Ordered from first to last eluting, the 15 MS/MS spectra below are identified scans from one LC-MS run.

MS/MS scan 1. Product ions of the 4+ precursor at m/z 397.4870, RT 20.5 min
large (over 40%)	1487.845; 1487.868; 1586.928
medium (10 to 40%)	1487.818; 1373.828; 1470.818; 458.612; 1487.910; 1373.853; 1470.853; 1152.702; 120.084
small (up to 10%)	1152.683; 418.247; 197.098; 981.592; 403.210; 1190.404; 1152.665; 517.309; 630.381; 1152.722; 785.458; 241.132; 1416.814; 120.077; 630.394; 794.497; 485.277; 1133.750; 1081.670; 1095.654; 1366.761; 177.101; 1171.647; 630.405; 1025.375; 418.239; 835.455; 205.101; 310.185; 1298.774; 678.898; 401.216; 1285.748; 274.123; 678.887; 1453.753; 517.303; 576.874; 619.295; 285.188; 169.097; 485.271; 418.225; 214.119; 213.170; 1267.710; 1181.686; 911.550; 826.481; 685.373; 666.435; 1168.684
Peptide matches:
1) VNGFGRIGRLVTRAA 90%
Modifications: none
Monoisotopic mass: 1585.9165 Da
Mass error: +1.5 ppm
Protein match: Glyceraldehyde-3-phosphate dehydrogenase (GAPDH, P04406)
Neutral mass: 1585.919 Da
Fragment annotation: {"y14": 1487.845, "p": 1586.928, "y13": 1373.828, "y14-NH3": 1470.818, "y13+++": 458.612, "y11-NH3": 1152.702, "b11-NH3": 1152.665, "y5": 517.309, "y6": 630.394, "y10-NH3": 1095.654, "y4": 418.239, "y12-H2O": 1298.774, "y13-NH3++": 678.898, "b8++": 401.216, "b2": 214.119, "y8-NH3": 826.481}

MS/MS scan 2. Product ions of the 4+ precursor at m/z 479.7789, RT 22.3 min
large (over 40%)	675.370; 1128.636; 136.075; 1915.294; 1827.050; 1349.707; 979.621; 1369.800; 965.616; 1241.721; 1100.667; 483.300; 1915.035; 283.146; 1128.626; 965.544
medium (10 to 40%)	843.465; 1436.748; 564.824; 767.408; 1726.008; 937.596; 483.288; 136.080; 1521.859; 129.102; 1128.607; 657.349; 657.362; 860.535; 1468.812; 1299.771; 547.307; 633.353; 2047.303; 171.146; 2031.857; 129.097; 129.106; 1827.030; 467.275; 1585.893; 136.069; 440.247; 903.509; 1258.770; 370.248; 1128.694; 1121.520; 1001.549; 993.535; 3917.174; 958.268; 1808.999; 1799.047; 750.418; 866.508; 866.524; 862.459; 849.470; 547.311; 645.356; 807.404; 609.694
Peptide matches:
1) GPQEKKVVVYLQKLDTA 90%
Modifications: none
Monoisotopic mass: 1915.0779 Da
Mass error: +4.5 ppm
Protein match: Dipeptidyl peptidase 1 (CTSC, P53634)
Neutral mass: 1915.086 Da
Fragment annotation: {"y6": 675.370, "b10": 1128.636, "Y immonium": 136.075, "b12": 1369.800, "b11": 1241.721, "b10++": 564.824, "b15": 1726.008, "b9++": 483.288, "y6-H2O": 657.362, "y5": 547.307, "b16": 1827.030, "b16-H2O": 1808.999, "a16": 1799.047, "b7-NH3": 750.418, "b8": 866.508, "b8-NH3": 849.470, "b16+++": 609.694}

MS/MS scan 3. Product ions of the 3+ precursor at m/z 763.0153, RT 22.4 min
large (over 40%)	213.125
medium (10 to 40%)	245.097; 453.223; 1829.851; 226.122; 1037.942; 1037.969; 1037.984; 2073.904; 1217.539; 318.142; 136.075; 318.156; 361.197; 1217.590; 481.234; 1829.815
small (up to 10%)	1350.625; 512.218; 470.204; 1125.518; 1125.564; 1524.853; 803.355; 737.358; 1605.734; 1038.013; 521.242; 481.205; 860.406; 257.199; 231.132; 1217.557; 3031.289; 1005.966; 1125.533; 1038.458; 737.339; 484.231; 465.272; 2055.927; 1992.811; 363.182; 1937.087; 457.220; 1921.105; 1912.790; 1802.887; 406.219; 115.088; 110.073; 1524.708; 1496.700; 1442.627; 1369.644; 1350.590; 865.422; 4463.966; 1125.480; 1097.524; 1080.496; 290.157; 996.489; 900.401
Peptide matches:
1) YPGYPQPGYGHPAGYPQPM[Oxidation]PP 90%
Modifications: oxidation on M19
Monoisotopic mass: 2286.0204 Da
Mass error: +1.6 ppm
Protein match: Protein lifeguard 3 (TMBIM1, Q969X1)
Neutral mass: 2286.024 Da
Fragment annotation: {"y2": 213.125, "internal PAG": 226.122, "b19++": 1037.969, "b11": 1217.539, "b3": 318.142, "Y immonium": 136.075, "b15++": 803.355, "b15": 1605.734, "b4": 481.205, "b8": 860.406, "internal GHPA": 363.182, "y4": 457.220, "H immonium": 110.073, "b14": 1442.627, "b10": 1080.496, "a3": 290.157}

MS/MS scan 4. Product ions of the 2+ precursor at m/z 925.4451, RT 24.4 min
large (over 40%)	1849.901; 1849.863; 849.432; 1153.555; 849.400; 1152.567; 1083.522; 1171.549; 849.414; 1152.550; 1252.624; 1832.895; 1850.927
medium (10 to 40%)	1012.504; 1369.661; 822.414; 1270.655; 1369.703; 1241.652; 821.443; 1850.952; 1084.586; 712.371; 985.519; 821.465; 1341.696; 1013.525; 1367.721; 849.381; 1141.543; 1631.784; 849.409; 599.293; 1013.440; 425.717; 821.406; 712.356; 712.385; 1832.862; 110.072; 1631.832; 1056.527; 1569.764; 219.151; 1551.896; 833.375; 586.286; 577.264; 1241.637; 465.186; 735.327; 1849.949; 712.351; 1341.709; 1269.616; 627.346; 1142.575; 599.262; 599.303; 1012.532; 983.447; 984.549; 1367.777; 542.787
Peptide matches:
1) SPREELHYASVVFDSN 90%
Modifications: none
Monoisotopic mass: 1848.8642 Da
Mass error: +6.2 ppm
Protein match: CMRF35-like molecule 8 (CD300A, Q9UGN4)
Neutral mass: 1848.876 Da
Fragment annotation: {"p": 1849.863, "b9": 1083.522, "b7": 849.414, "b10-H2O": 1152.550, "b8": 1012.504, "b6": 712.356, "H immonium": 110.072, "b10-NH3++": 577.264, "b11": 1269.616, "y9-H2O": 983.447}

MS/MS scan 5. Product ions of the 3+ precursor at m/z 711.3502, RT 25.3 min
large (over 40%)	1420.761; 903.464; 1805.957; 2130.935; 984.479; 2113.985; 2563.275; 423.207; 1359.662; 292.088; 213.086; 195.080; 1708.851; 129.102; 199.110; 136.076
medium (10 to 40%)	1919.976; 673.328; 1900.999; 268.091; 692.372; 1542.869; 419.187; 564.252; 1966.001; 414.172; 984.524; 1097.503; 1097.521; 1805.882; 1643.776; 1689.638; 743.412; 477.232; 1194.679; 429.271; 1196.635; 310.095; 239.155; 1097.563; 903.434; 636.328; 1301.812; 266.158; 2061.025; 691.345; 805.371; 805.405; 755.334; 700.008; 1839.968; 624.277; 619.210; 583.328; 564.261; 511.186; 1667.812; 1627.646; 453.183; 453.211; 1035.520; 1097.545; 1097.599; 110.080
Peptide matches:
1) NPDPVSYYVIEYKSKSQD 99%
Modifications: none
Monoisotopic mass: 2131.0110 Da
Mass error: +8.3 ppm
Protein match: Receptor-type tyrosine-protein phosphatase S (PTPRS, Q13332)
Neutral mass: 2131.029 Da
Fragment annotation: {"y15++": 903.464, "y8": 984.479, "y11": 1359.662, "b2-NH3": 195.080, "y14": 1708.851, "Y immonium": 136.076, "y17+++": 673.328, "y15": 1805.882, "y4": 477.232, "y10": 1196.635, "y13++": 805.405, "b7-H2O": 755.334, "y5": 564.261, "y9": 1097.545}

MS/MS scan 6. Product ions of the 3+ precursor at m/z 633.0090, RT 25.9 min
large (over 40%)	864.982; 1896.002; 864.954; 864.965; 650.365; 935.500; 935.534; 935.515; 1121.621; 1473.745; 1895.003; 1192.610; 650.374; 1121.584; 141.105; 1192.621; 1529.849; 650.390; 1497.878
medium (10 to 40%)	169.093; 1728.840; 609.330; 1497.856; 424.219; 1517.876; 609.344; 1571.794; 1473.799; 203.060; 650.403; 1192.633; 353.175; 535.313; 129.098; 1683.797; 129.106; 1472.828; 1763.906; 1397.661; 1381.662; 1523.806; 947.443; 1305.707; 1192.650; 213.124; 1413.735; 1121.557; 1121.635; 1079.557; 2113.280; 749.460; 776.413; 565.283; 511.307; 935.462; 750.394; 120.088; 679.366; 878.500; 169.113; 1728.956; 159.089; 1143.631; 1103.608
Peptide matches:
1) APPGTPAIAWGEVPRHQL 90%
Modifications: none
Monoisotopic mass: 1896.0006 Da
Mass error: +2.4 ppm
Protein match: Interleukin-27 receptor subunit alpha (IL27RA, Q6UWB1)
Neutral mass: 1896.005 Da
Fragment annotation: {"y16++": 864.965, "y8": 935.500, "y5": 650.374, "y9": 1121.584, "a2": 141.105, "y10": 1192.621, "y17+++": 609.330, "b5": 424.219, "y13": 1473.799, "y4-H2O": 535.313, "y11": 1305.707, "W immonium": 159.089}

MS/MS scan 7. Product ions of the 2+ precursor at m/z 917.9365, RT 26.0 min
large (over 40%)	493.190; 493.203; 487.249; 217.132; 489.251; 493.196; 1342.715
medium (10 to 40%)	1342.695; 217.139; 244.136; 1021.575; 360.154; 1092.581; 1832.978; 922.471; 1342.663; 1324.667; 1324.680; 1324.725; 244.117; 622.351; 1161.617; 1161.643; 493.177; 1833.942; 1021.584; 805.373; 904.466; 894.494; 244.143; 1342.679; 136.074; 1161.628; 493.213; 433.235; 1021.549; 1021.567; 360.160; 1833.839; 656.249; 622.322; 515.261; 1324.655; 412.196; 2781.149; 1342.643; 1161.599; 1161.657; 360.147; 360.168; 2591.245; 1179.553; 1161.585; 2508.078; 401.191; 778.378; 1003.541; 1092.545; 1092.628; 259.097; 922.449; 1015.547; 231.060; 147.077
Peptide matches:
1) LSGNLHGGSVVASYPFDD 90%
Modifications: none
Monoisotopic mass: 1833.8533 Da
Mass error: +2.8 ppm
Protein match: Carboxypeptidase D (CPD, O75976)
Neutral mass: 1833.858 Da
Fragment annotation: {"y4": 493.190, "internal PFD": 360.154, "b12": 1092.581, "b10": 922.471, "b14-H2O": 1324.667, "b10-H2O": 904.466, "b14": 1342.679, "Y immonium": 136.074, "b11": 1021.549, "y5": 656.249, "b6": 622.322, "b13-H2O": 1161.599, "b11-H2O": 1003.541, "y2-H2O": 231.060}

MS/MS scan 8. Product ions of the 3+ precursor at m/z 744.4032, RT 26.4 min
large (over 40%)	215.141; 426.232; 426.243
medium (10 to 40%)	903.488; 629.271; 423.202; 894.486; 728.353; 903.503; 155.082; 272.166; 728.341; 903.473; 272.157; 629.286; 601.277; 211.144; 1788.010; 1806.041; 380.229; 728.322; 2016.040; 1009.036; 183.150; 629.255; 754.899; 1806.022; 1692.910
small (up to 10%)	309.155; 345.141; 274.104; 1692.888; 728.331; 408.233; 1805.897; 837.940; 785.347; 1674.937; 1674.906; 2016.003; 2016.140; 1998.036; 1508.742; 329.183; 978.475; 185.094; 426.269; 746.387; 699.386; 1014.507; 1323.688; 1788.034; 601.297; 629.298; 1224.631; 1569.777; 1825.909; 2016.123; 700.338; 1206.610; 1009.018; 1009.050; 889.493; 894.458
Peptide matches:
1) SGEAFHVGKTPIVGQPSIPGGPV 99%
Modifications: none
Monoisotopic mass: 2230.1746 Da
Mass error: +5.9 ppm
Protein match: Alpha-2-HS-glycoprotein (AHSG, P12763)
Neutral mass: 2230.188 Da
Fragment annotation: {"y2": 215.141, "y5": 426.232, "b18++": 903.488, "b6": 629.271, "b18-H2O++": 894.486, "internal PG": 155.082, "b7": 728.341, "y3": 272.157, "a6": 601.277, "internal PI": 211.144, "b21++": 1009.036, "internal PI-CO": 183.150, "b15++": 754.899, "internal PGGP": 309.155, "b4": 345.141, "b3": 274.104, "b17": 1692.888, "b17-H2O++": 837.940, "b8": 785.347, "y4": 329.183, "internal PS": 185.094, "b15-NH3++": 746.387, "b10": 1014.507, "b13": 1323.688, "b12": 1224.631, "b12-H2O": 1206.610}

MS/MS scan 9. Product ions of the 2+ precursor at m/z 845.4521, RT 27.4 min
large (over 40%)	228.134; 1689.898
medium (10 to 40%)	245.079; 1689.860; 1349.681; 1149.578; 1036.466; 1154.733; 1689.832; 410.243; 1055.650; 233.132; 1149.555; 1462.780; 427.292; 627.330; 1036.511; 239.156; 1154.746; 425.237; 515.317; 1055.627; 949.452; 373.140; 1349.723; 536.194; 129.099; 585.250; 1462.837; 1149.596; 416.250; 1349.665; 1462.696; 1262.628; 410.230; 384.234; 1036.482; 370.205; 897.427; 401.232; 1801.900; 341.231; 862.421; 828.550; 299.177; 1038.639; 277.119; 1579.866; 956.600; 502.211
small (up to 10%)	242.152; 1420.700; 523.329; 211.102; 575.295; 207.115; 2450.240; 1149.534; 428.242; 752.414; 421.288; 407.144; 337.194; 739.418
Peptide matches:
1) VQISILSSKVVESGED 99%
Modifications: none
Monoisotopic mass: 1688.8832 Da
Mass error: +3.8 ppm
Protein match: Platelet endothelial cell adhesion molecule (PECAM1, P16284)
Neutral mass: 1688.890 Da
Fragment annotation: {"b2": 228.134, "p": 1689.898, "y2-H2O": 245.079, "y13": 1349.681, "b11": 1154.733, "b4-H2O": 410.243, "b10": 1055.650, "y11": 1149.555, "y14": 1462.780, "internal ISIL": 427.292, "y9": 949.452, "y5": 536.194, "internal LSSK": 416.250, "y12": 1262.628, "y10": 1036.482, "y8": 862.421, "b10-NH3": 1038.639, "b5-H2O": 523.329, "y11++": 575.295, "b4": 428.242, "y4": 407.144}

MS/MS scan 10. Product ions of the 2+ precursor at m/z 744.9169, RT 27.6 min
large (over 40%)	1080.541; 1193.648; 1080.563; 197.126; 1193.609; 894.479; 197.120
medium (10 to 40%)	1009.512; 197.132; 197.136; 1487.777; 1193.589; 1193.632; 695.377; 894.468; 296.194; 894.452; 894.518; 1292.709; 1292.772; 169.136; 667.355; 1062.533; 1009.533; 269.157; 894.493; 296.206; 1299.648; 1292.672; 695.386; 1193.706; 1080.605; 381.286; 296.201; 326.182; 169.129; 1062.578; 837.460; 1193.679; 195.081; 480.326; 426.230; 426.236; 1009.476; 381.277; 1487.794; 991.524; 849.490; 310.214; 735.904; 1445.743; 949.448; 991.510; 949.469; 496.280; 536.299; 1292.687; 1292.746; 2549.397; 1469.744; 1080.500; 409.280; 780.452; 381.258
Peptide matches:
1) VPVIADGGIQNVGHI 99%
Modifications: none
Monoisotopic mass: 1487.8096 Da
Mass error: +6.5 ppm
Protein match: Inosine-5'-monophosphate dehydrogenase 2 (IMPDH2, P12268)
Neutral mass: 1487.819 Da
Fragment annotation: {"y11": 1080.541, "b2": 197.126, "y9": 894.479, "y10": 1009.512, "y12": 1193.632, "y14++": 695.377, "b3": 296.194, "a2": 169.136, "y6": 667.355, "y11-H2O": 1062.533, "y2": 269.157, "a4": 381.286, "y3": 326.182, "y8": 837.460, "b5": 480.326, "internal PVI": 310.214, "p-H2O++": 735.904, "y10-H2O": 991.510, "internal PVIAD": 496.280, "y13": 1292.687, "b4": 409.280}

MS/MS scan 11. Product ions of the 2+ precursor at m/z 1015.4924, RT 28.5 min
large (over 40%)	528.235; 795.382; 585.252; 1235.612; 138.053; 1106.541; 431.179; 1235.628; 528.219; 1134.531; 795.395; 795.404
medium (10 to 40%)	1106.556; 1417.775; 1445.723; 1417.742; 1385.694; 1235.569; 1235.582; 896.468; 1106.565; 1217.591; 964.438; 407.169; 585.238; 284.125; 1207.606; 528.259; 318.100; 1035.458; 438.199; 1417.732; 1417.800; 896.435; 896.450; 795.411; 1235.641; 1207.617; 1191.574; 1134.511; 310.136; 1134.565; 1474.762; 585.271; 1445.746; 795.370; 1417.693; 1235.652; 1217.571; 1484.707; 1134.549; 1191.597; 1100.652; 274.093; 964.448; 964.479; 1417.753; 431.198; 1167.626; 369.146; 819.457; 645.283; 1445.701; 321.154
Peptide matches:
1) DSDVEVYRAVTPLGPPDAE 90%
Modifications: none
Monoisotopic mass: 2028.9640 Da
Mass error: +3.1 ppm
Protein match: HLA class II histocompatibility antigen, DQ beta 1 chain (HLA-DQB1, P01920)
Neutral mass: 2028.970 Da
Fragment annotation: {"y5": 528.235, "y8": 795.382, "y6": 585.252, "a10": 1106.541, "y4": 431.179, "b13": 1445.723, "y13": 1385.694, "b11": 1235.582, "b8": 964.438, "internal PDA": 284.125, "b9": 1035.458, "a13": 1417.732, "y9": 896.435, "b11-H2O": 1217.571, "b10": 1134.549, "b6": 645.283}

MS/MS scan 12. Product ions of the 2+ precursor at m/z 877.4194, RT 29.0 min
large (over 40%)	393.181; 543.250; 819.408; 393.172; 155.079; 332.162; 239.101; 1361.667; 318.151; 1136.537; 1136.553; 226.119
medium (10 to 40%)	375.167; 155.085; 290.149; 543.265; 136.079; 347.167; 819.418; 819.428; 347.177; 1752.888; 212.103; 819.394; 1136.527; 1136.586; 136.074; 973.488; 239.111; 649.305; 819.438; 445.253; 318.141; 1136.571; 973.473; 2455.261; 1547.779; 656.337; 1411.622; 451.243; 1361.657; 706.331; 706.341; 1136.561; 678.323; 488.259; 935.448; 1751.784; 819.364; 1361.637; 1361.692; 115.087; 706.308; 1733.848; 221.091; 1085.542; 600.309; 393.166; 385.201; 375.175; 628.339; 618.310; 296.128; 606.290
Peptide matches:
1) LPGGYPAYPGYPQPGYG 99%
Modifications: none
Monoisotopic mass: 1752.8148 Da
Mass error: +5.4 ppm
Protein match: Protein lifeguard 3 (TMBIM1, Q969X1)
Neutral mass: 1752.824 Da
Fragment annotation: {"y4": 393.181, "b8": 819.408, "internal YPA": 332.162, "y2": 239.101, "b11": 1136.537, "y4-H2O": 375.167, "internal PGG": 212.103, "Y immonium": 136.074, "internal PAYPGY": 649.305, "b10": 973.473, "b7": 656.337, "b13": 1361.657, "b5": 488.259, "y2-H2O": 221.091, "y3": 296.128}

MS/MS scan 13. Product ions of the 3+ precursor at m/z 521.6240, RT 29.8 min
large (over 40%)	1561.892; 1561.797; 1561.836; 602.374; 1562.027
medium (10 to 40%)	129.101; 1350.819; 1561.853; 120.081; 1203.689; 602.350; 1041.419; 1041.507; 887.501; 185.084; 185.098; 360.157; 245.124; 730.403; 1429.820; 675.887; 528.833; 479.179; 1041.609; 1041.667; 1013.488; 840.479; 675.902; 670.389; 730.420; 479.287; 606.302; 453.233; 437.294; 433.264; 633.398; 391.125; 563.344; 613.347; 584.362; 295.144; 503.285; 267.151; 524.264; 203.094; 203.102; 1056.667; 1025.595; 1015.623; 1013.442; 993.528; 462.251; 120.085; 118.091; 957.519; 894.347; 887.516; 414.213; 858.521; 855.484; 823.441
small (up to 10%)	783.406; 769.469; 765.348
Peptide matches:
1) DPFFVVKGEVQKAV 90%
Modifications: none
Monoisotopic mass: 1561.8504 Da
Mass error: -0.2 ppm
Protein match: Syntaxin-6 (STX6, O43752)
Neutral mass: 1561.850 Da
Fragment annotation: {"F immonium": 120.081, "y11": 1203.689, "y11++": 602.350, "b3": 360.157, "y7": 730.403, "y13-H2O": 1429.820, "y12++": 675.887, "y10++": 528.833, "y8-H2O": 840.479, "y9++": 479.287, "b5": 606.302, "y8": 858.521}

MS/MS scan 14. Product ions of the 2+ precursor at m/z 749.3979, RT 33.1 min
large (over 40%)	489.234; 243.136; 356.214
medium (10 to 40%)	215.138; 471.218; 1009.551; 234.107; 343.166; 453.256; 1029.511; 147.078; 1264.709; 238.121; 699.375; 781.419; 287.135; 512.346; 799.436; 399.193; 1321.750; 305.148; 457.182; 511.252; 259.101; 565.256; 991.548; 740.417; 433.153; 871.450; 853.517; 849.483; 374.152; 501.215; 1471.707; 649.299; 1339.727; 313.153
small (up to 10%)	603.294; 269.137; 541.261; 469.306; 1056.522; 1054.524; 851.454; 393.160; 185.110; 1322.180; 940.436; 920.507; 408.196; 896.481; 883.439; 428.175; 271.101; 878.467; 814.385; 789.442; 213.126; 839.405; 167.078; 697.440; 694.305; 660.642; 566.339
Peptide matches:
1) LELLASGDPLPSASQ 99%
Modifications: none
Monoisotopic mass: 1496.7722 Da
Mass error: +6.0 ppm
Protein match: Amino acid transporter heavy chain SLC3A2 (SLC3A2, P08195)
Neutral mass: 1496.781 Da
Fragment annotation: {"y5": 489.234, "b2": 243.136, "b3": 356.214, "a2": 215.138, "y5-H2O": 471.218, "b10": 1009.551, "y2": 234.107, "internal PSAS": 343.166, "y11": 1029.511, "y1": 147.078, "b13": 1264.709, "y7": 699.375, "b8-H2O": 781.419, "y3-H2O": 287.135, "b8": 799.436, "y3": 305.148, "b10-H2O": 991.548, "b4": 469.306, "y10-H2O": 940.436, "b9": 896.481, "b9-H2O": 878.467}

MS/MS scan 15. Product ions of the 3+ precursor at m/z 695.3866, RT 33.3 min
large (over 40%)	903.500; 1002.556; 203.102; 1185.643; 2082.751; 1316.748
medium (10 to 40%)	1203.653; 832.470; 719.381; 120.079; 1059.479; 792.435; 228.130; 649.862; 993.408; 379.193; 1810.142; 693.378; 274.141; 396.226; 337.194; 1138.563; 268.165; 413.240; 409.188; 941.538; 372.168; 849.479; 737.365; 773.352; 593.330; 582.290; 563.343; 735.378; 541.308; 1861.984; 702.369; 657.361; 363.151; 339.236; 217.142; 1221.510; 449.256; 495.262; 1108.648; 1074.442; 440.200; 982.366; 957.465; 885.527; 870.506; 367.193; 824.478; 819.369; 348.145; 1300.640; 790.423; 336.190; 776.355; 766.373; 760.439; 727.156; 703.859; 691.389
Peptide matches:
1) IPPPGEQLAVGGSLVQPAVAPS 90%
Modifications: none
Monoisotopic mass: 2083.1314 Da
Mass error: +3.2 ppm
Protein match: Adaptin ear-binding coat-associated protein 2 (NECAP2, Q9NVZ3)
Neutral mass: 2083.138 Da
Fragment annotation: {"b9": 903.500, "b10": 1002.556, "y2": 203.102, "b13-H2O": 1185.643, "b14": 1316.748, "b13": 1203.653, "b8": 832.470, "b7": 719.381, "y3": 274.141, "internal VQPA": 396.226, "y6": 541.308, "a7": 691.389}

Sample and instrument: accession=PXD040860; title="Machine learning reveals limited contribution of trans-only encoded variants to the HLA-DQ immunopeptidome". Sample origin: Homo sapiens. The peptides went into the measurement without being digested by a protease. Spectra from TripleTOF 5600.